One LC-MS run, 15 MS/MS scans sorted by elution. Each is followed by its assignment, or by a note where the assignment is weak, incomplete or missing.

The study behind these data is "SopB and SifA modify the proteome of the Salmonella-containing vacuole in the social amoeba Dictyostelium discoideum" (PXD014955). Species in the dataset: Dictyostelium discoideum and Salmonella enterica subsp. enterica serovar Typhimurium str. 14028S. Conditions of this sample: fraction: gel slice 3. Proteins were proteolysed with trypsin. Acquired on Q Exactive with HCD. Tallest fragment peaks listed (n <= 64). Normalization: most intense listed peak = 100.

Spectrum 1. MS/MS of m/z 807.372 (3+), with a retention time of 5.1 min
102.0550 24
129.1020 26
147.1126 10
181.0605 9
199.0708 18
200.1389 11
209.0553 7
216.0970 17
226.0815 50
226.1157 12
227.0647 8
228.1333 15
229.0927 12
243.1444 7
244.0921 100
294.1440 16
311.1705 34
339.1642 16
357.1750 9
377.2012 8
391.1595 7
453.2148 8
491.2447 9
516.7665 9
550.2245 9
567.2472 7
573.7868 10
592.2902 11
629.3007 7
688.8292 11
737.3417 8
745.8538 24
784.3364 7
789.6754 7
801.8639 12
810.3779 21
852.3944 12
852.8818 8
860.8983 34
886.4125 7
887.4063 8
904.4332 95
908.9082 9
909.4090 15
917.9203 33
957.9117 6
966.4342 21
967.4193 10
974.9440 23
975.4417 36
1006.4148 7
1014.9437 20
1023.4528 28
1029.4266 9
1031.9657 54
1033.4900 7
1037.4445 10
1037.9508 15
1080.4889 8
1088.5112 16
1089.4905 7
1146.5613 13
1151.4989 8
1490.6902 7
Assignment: ENINNNTENTENKPTNTNTEK via the M+1 peak
Confidence in the match: secure
PTMs: none
From protein: HTH La-type RNA-binding domain-containing protein (DDB_G0289333, Q54HN9)
Organism: Dictyostelium discoideum
Explained peaks:
mz,ion
147.1126,y(1)
377.2012,y(3)
491.2447,y(4)
592.2902,y(5)
904.4332,y(8)
516.7665,y(9)++
1146.5613,y(10)
573.7868,y(10)++
688.8292,y(12)++
1490.6902,y(13)
745.8538,y(13)++
810.3779,y(14)++
860.8983,y(15)++
917.9203,y(16)++
974.9440,y(17)++
1031.9657,y(18)++
1088.5112,y(19)++
244.0921,b(2)
357.1750,b(3)
129.1020,y(1)-H2O
886.4125,y(8)-H2O
887.4063,y(8)-NH3
629.3007,y(11)-H2O++
737.3417,y(13)-NH3++
801.8639,y(14)-NH3++
852.3944,y(15)-NH3++
908.9082,y(16)-H2O++
909.4090,y(16)-NH3++
966.4342,y(17)-NH3++
1023.4528,y(18)-NH3++
226.0815,b(2)-H2O
227.0647,b(2)-NH3
339.1642,b(3)-H2O
567.2472,b(5)-H2O
102.0550,a(1)
216.0970,a(2)
200.1389,int. NI-CO
228.1333,int. NI
229.0927,int. NN
243.1444,int. NK
975.4417,y(17)++ iso1

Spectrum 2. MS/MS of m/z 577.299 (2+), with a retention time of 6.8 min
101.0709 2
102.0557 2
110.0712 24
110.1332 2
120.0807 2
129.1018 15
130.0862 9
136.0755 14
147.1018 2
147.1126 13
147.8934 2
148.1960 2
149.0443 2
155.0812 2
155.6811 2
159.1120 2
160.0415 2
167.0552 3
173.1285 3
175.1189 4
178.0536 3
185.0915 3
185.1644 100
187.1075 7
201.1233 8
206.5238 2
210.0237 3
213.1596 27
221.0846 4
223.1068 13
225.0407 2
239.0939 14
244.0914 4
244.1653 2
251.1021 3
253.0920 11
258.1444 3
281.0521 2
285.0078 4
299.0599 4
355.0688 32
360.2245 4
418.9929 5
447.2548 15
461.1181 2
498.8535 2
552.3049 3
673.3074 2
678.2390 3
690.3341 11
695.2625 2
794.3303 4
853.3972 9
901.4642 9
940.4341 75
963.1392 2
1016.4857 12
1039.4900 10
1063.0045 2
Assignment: IVSYNESNVK via the M+1 peak
Confidence in the match: secure
PTMs: none
From protein: Actin-binding protein F (abpF, Q54ET6)
Organism: Dictyostelium discoideum
Explained peaks:
mz,ion
147.1126,y(1)
360.2245,y(3)
447.2548,y(4)
690.3341,y(6)
853.3972,y(7)
940.4341,y(8)
1039.4900,y(9)
213.1596,b(2)
129.1018,y(1)-H2O
130.0862,y(1)-NH3
673.3074,y(6)-NH3
185.1644,a(2)
159.1120,int. VS-CO
187.1075,int. VS
223.1068,int. SY-CO
244.0914,int. NE
251.1021,int. SY
102.0557,imm E
136.0755,imm Y

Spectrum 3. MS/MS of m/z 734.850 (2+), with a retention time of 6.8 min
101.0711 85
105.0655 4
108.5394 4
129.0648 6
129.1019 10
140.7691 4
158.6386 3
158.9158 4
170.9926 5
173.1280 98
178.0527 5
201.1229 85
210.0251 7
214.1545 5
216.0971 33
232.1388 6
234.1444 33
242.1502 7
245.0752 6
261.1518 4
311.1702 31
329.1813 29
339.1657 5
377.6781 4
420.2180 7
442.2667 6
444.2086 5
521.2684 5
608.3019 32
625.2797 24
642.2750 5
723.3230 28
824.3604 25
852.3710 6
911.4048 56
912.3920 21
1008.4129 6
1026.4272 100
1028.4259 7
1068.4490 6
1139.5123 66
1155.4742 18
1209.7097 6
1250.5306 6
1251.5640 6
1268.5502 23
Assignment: ISQLDSTDSTSTGR via the M+1 peak
Confidence in the match: secure
PTMs: none
From protein: WASH complex subunit 5 (washc5, Q54IR8)
Organism: Dictyostelium discoideum
Explained peaks:
mz,ion
232.1388,y(2)
420.2180,y(4)
521.2684,y(5)
608.3019,y(6)
723.3230,y(7)
824.3604,y(8)
911.4048,y(9)
1026.4272,y(10)
1139.5123,y(11)
201.1229,b(2)
329.1813,b(3)
442.2667,b(4)
1008.4129,y(10)-H2O
1250.5306,y(12)-NH3
625.2797,y(12)-H2O++
311.1702,b(3)-H2O
173.1280,a(2)
214.1545,int. QL-CO
216.0971,int. SQ
242.1502,int. QL
444.2086,int. SQLD
101.0711,imm Q

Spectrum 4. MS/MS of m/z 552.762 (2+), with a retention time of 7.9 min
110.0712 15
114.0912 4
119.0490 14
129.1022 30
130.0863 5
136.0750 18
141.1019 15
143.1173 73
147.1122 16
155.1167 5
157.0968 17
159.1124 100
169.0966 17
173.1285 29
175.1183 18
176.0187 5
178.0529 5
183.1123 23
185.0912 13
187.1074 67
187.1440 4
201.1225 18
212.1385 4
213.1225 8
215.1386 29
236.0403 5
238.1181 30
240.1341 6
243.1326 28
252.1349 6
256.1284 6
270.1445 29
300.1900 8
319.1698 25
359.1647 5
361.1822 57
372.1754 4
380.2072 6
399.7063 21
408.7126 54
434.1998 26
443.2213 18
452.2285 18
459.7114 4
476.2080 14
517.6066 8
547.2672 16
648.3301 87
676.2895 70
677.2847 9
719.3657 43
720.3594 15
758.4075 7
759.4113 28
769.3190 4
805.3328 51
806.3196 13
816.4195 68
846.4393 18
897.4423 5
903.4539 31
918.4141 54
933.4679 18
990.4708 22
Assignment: SVLEEADE[Carbamidomethyl]R
Confidence in the match: favoured
Explained peaks:
mz,ion
175.1183,y(1)
361.1822,y(2)
476.2080,y(3)
676.2895,y(5)
805.3328,y(6)
918.4141,y(7)
459.7114,y(7)++
187.1074,b(2)
300.1900,b(3)
169.0966,b(2)-H2O
159.1124,a(2)
372.1754,int. LEE

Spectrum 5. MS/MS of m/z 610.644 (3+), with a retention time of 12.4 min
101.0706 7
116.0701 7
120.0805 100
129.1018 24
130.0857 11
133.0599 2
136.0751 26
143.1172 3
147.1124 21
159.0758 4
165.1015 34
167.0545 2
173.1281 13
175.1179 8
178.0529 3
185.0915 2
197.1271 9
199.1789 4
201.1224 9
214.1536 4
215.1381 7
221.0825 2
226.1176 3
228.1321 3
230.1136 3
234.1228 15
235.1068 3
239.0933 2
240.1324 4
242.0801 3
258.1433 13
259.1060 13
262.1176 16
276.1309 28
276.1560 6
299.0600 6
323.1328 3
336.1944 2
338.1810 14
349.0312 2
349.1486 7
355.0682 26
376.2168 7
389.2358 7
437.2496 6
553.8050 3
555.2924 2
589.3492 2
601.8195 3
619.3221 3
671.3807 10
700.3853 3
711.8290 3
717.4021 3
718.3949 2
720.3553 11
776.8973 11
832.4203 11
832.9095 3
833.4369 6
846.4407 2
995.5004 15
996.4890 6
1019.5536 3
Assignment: FQISDNKYDQSIIEK via the M+2 peak
Confidence in the match: secure
PTMs: none
From protein: Actin-binding protein F (abpF, Q54ET6)
Organism: Dictyostelium discoideum
Explained peaks:
mz,ion
147.1124,y(1)
276.1560,y(2)
389.2358,y(3)
589.3492,y(5)
717.4021,y(6)
995.5004,y(8)
619.3221,y(10)++
276.1309,b(2)
996.4890,b(8)
720.3553,b(12)++
776.8973,b(13)++
129.1018,y(1)-H2O
130.0857,y(1)-NH3
258.1433,y(2)-H2O
700.3853,y(6)-NH3
832.4203,y(14)-NH3++
259.1060,b(2)-NH3
711.8290,b(12)-NH3++
832.9095,b(14)-NH3++
173.1281,int. IS-CO
201.1224,int. IS
101.0706,imm Q
120.0805,imm F
136.0751,imm Y

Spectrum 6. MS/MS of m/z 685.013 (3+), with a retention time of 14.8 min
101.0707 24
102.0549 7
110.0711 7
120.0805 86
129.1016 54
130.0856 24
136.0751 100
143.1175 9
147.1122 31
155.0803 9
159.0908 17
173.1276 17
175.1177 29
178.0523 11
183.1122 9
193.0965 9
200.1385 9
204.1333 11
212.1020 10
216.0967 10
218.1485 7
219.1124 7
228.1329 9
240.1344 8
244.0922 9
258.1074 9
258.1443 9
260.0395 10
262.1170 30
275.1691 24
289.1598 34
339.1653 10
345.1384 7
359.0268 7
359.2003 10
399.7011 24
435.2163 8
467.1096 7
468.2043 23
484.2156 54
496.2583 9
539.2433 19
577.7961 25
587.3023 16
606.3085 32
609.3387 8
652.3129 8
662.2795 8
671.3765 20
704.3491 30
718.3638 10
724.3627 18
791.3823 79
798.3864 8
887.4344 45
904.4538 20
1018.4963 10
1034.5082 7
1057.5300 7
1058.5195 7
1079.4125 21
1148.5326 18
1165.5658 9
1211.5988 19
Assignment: KEDTLQTAFNISDNSLAGK via the M+1 peak
Confidence in the match: secure
PTMs: none
From protein: Multifunctional protein pyr1-3 (pyr1-3, P20054)
Organism: Dictyostelium discoideum
Explained peaks:
mz,ion
147.1122,y(1)
204.1333,y(2)
275.1691,y(3)
704.3491,y(7)
791.3823,y(8)
904.4538,y(9)
1018.4963,y(10)
1165.5658,y(11)
258.1443,b(2)
587.3023,b(5)
887.4344,b(8)
1034.5082,b(9)
1148.5326,b(10)
129.1016,y(1)-H2O
130.0856,y(1)-NH3
724.3627,y(14)-H2O++
240.1344,b(2)-H2O
798.3864,b(7)-H2O
399.7011,b(7)-H2O++
435.2163,b(8)-H2O++
101.0707,imm Q
102.0549,imm E
120.0805,imm F

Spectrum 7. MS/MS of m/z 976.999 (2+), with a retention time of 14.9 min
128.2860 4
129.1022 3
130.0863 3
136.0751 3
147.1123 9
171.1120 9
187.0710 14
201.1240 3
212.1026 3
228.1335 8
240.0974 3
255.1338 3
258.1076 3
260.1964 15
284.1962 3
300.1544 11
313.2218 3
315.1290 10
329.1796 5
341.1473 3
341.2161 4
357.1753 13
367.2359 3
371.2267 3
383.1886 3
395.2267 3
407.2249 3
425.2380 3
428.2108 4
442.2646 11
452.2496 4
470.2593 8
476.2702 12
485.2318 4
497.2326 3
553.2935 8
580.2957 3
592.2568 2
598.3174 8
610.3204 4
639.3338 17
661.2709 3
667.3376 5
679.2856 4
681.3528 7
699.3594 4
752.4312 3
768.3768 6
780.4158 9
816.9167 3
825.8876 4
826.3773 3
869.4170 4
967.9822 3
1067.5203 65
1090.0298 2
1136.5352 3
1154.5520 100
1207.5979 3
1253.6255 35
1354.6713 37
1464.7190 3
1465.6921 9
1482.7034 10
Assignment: LGLGEQTVSPTTEYSELK via the M+1 peak
Confidence in the match: secure
PTMs: none
From protein: WD40 repeat-containing protein (DDB_G0293070, Q54CB5)
Organism: Dictyostelium discoideum
Explained peaks:
mz,ion
147.1123,y(1)
260.1964,y(2)
476.2702,y(4)
639.3338,y(5)
768.3768,y(6)
869.4170,y(7)
1067.5203,y(9)
1154.5520,y(10)
1253.6255,y(11)
1354.6713,y(12)
171.1120,b(2)
284.1962,b(3)
341.2161,b(4)
470.2593,b(5)
598.3174,b(6)
699.3594,b(7)
129.1022,y(1)-H2O
130.0863,y(1)-NH3
371.2267,y(3)-H2O
1136.5352,y(10)-H2O
1464.7190,y(13)-H2O
1465.6921,y(13)-NH3
825.8876,y(15)-H2O++
826.3773,y(15)-NH3++
452.2496,b(5)-H2O
681.3528,b(7)-H2O
780.4158,b(8)-H2O
313.2218,a(4)
442.2646,a(5)
967.9822,parent-NH3++
187.0710,int. GE
201.1240,int. TV
228.1335,int. GLG
240.0974,int. EQ-H2O
258.1076,int. EQ
300.1544,int. LGE
315.1290,int. GEQ
329.1796,int. QTV
357.1753,int. GLGE
428.2108,int. LGEQ
592.2568,int. PTTEY
136.0751,imm Y

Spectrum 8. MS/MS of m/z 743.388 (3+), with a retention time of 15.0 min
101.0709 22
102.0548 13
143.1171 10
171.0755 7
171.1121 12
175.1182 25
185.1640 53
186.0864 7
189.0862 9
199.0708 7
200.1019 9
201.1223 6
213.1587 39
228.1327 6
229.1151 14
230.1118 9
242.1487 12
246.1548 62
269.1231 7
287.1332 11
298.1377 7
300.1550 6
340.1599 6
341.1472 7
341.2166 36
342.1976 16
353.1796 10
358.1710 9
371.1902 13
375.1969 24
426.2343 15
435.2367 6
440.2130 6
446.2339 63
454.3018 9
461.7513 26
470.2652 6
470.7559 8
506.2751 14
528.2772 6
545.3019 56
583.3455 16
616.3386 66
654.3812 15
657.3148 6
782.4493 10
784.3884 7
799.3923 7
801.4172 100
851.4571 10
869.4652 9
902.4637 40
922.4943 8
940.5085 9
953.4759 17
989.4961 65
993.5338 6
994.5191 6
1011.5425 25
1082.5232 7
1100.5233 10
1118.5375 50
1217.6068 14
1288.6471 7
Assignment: LVQLQ[Deamidated]AQSAAVESTGQAVAEAR
Confidence in the match: probable
PTMs: deamidation on Q5
From protein: Major vault protein beta (mvpB, P54659)
Organism: Dictyostelium discoideum
Explained peaks:
mz,ion
175.1182,y(1)
246.1548,y(2)
375.1969,y(3)
446.2339,y(4)
545.3019,y(5)
616.3386,y(6)
801.4172,y(8)
902.4637,y(9)
989.4961,y(10)
1118.5375,y(11)
1217.6068,y(12)
1288.6471,y(13)
213.1587,b(2)
341.2166,b(3)
454.3018,b(4)
583.3455,b(5)
654.3812,b(6)
869.4652,b(8)
940.5085,b(9)
1011.5425,b(10)
358.1710,y(3)-NH3
528.2772,y(5)-NH3
784.3884,y(8)-NH3
1100.5233,y(11)-H2O
851.4571,b(8)-H2O
922.4943,b(9)-H2O
993.5338,b(10)-H2O
994.5191,b(10)-NH3
185.1640,a(2)
143.1171,int. AV-CO
171.0755,int. ST-H2O
171.1121,int. AV
186.0864,int. GQ
189.0862,int. ST
200.1019,int. AQ
201.1223,int. VE-CO
228.1327,int. VQ
229.1151,int. VE
230.1118,int. SAA
242.1487,int. QL
269.1231,int. AQS-H2O
287.1332,int. AQS
300.1550,int. AVE
371.1902,int. QLQ[Deamidated]
101.0709,imm Q
102.0548,imm E

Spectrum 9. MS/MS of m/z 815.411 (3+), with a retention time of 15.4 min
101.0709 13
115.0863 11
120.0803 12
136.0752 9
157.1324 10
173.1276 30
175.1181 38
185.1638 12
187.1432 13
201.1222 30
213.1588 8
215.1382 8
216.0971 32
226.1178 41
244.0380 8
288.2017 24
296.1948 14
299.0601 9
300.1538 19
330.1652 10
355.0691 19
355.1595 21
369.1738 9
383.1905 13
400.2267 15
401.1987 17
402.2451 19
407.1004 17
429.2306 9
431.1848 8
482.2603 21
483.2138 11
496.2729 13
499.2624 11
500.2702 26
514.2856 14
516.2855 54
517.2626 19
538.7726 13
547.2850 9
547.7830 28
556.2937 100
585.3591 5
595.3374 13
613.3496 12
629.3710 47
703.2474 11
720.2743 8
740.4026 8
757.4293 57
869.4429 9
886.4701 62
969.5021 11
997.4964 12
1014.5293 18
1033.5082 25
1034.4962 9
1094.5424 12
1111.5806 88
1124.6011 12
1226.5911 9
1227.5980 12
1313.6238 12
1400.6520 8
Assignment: VTLDAISQNTSSDPQEQLNNIR via the M+1 peak
Confidence in the match: secure
PTMs: none
From protein: Alpha-actinin A (abpA, P05095)
Organism: Dictyostelium discoideum
Explained peaks:
mz,ion
175.1181,y(1)
288.2017,y(2)
402.2451,y(3)
516.2855,y(4)
629.3710,y(5)
757.4293,y(6)
886.4701,y(7)
1014.5293,y(8)
1111.5806,y(9)
556.2937,y(9)++
1313.6238,y(11)
201.1222,b(2)
429.2306,b(4)
500.2702,b(5)
613.3496,b(6)
499.2624,y(4)-NH3
740.4026,y(6)-NH3
869.4429,y(7)-NH3
997.4964,y(8)-NH3
1094.5424,y(9)-NH3
547.2850,y(9)-H2O++
547.7830,y(9)-NH3++
296.1948,b(3)-H2O
482.2603,b(5)-H2O
595.3374,b(6)-H2O
173.1276,a(2)
585.3591,a(6)
187.1432,int. TL-CO
215.1382,int. TL
216.0971,int. SQ
226.1178,int. PQ
300.1538,int. LDA
330.1652,int. TLD
355.1595,int. PQE
401.1987,int. TLDA
431.1848,int. SQNT
483.2138,int. PQEQ
101.0709,imm Q

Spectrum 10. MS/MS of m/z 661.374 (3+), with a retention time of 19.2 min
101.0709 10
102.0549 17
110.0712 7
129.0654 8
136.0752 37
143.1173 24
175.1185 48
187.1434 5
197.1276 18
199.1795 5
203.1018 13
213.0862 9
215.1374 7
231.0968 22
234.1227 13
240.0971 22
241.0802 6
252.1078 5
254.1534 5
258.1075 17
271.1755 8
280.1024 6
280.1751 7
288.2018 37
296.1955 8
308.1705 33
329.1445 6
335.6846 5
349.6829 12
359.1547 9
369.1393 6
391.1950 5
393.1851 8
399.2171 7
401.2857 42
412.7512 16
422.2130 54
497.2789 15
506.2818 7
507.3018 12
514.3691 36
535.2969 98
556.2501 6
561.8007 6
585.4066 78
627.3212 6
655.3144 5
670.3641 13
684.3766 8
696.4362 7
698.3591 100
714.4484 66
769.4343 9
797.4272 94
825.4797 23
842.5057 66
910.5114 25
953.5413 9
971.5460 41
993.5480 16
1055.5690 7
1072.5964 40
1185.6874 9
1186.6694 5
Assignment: [Carbamidomethyl]-IHNIYVLTEQEALLLR
Confidence in the match: uncertain
Lower-ranked matches: IH[Carbamidomethyl]NIYVLTEQEALLLR (outside chance)
The doubt is over which residue is modified.
Explained peaks (first sequence):
mz,ion
175.1185,y(1)
288.2018,y(2)
401.2857,y(3)
514.3691,y(4)
585.4066,y(5)
714.4484,y(6)
842.5057,y(7)
971.5460,y(8)
1072.5964,y(9)
1185.6874,y(10)
308.1705,b(2)
422.2130,b(3)
535.2969,b(4)
698.3591,b(5)
349.6829,b(5)++
797.4272,b(6)
399.2171,b(6)++
910.5114,b(7)
506.2818,b(8)++
271.1755,y(2)-NH3
696.4362,y(6)-H2O
825.4797,y(7)-NH3
412.7512,y(7)-H2O++
953.5413,y(8)-H2O
1055.5690,y(9)-NH3
993.5480,b(8)-H2O
497.2789,b(8)-H2O++
561.8007,b(9)-H2O++
143.1173,a(1)
280.1751,a(2)
507.3018,a(4)
670.3641,a(5)
769.4343,a(6)
187.1434,int. LT-CO
197.1276,int. LT-H2O
203.1018,int. TE-CO
213.0862,int. TE-H2O
215.1374,int. LT
231.0968,int. TE
240.0971,int. EQ-H2O
252.1078,int. HN
258.1075,int. EQ
329.1445,int. QEA
359.1547,int. TEQ
391.1950,int. NIY
101.0709,imm Q
102.0549,imm E
110.0712,imm H
136.0752,imm Y

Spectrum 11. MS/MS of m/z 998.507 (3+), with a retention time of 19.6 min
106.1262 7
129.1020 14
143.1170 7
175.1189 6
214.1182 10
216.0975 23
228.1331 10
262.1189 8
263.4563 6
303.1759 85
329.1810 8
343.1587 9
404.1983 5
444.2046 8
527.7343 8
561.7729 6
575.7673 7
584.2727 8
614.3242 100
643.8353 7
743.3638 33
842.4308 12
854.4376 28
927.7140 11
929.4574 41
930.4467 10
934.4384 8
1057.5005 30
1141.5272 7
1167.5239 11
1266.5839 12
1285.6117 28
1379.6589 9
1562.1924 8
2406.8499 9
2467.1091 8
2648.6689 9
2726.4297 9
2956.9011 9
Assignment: KN[Deamidated]FSFNSNNLVITNIDIQSVEPVDQR via the M+1 peak
Confidence in the match: outside chance
Lower-ranked matches: KNFSFN[Deamidated]SNNLVITNIDIQSVEPVDQR via the M+1 peak (outside chance); KNFSFNSN[Deamidated]NLVITNIDIQSVEPVDQR via the M+1 peak (outside chance); KNFSFNSNN[Deamidated]LVITNIDIQSVEPVDQR via the M+1 peak (outside chance)
From protein: Major vault protein alpha (mvpA, P34118)
Organism: Dictyostelium discoideum
Explained peaks (first sequence):
mz,ion
175.1189,y(1)
303.1759,y(2)
614.3242,y(5)
743.3638,y(6)
842.4308,y(7)
929.4574,y(8)
527.7343,b(9)++
1167.5239,b(10)
584.2727,b(10)++
854.4376,b(15)++
575.7673,b(10)-NH3++
216.0975,int. TN
228.1331,int. NL
262.1189,int. FN
329.1810,int. ITN
343.1587,int. NID
444.2046,int. TNID

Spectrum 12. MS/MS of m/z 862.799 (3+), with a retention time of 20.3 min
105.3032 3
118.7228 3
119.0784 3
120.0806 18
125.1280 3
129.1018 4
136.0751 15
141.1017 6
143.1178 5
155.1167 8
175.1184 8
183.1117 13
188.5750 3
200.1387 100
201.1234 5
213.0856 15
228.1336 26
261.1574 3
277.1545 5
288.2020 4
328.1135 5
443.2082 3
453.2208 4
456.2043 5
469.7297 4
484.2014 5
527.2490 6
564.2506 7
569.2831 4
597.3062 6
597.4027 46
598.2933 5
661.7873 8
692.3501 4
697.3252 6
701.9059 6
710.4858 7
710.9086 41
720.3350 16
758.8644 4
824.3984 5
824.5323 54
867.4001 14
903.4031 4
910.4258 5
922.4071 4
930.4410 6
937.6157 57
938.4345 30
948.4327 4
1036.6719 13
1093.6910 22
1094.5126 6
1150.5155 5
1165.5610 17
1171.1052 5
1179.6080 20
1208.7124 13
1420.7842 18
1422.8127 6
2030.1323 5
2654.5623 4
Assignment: NIPSNHQGVFAPDN[Deamidated]GVINLPLVLR via the M+1 peak
Confidence in the match: probable
PTMs: deamidation on N14
From protein: Putative bifunctional amine oxidase DDB_G0291301 (DDB_G0291301, Q54EW2)
Organism: Dictyostelium discoideum
Explained peaks:
mz,ion
175.1184,y(1)
288.2020,y(2)
597.4027,y(5)
710.4858,y(6)
824.5323,y(7)
937.6157,y(8)
1036.6719,y(9)
1093.6910,y(10)
1208.7124,y(11)
1420.7842,y(13)
710.9086,y(13)++
1179.6080,y(22)++
228.1336,b(2)
1094.5126,b(10)
1165.5610,b(11)
938.4345,b(18)++
701.9059,y(13)-H2O++
1171.1052,y(22)-NH3++
930.4410,b(9)-NH3
200.1387,a(2)
213.0856,int. PD
328.1135,int. PDN[Deamidated]
484.2014,int. PDN[Deamidated]GV
564.2506,int. PSNHQ
120.0806,imm F

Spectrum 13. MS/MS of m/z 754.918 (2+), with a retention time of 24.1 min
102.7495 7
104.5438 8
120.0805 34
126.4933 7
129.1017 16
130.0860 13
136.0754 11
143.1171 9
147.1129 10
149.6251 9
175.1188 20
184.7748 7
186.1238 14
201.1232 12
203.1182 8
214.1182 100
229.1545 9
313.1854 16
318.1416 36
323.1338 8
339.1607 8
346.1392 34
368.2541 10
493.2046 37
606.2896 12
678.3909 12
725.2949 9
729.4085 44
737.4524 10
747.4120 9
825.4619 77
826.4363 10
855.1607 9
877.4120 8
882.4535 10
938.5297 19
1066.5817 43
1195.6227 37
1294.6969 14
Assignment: VNVEQIFYNLIR via the M+1 peak
Confidence in the match: secure
PTMs: none
From protein: Ras-related protein rapA (rapA, P18613)
Organism: Dictyostelium discoideum
Explained peaks:
mz,ion
175.1188,y(1)
678.3909,y(5)
825.4619,y(6)
938.5297,y(7)
1294.6969,y(10)
214.1182,b(2)
313.1854,b(3)
186.1238,a(2)
120.0805,imm F
136.0754,imm Y

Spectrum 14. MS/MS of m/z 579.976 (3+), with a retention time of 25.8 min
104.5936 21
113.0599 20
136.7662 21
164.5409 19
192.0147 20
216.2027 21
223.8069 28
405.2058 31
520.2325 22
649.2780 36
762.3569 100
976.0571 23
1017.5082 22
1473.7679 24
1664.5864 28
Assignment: ASIYTAIAAILEDTER via the M+1 peak
Confidence in the match: probable
PTMs: none
From protein: Clustered mitochondria protein homolog (clua, O15818)
Organism: Dictyostelium discoideum
Explained peaks:
mz,ion
405.2058,y(3)
520.2325,y(4)
649.2780,y(5)
762.3569,y(6)
1017.5082,y(9)

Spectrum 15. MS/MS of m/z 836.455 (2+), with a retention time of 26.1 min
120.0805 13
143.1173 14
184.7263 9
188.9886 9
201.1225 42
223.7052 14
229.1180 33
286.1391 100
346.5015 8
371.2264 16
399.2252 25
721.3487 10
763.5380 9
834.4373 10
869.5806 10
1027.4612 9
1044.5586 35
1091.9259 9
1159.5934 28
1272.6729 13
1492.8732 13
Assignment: DLGIIDPLLSVIC[Carbamidomethyl]DK via the M+1 peak
Confidence in the match: secure
PTMs: carbamidomethylation on C13
From protein: Uncharacterized protein (DDB_G0280471, Q54VB5)
Organism: Dictyostelium discoideum
Explained peaks:
mz,ion
721.3487,y(6)
834.4373,y(7)
1044.5586,y(9)
1159.5934,y(10)
1272.6729,y(11)
229.1180,b(2)
286.1391,b(3)
399.2252,b(4)
201.1225,a(2)
371.2264,a(4)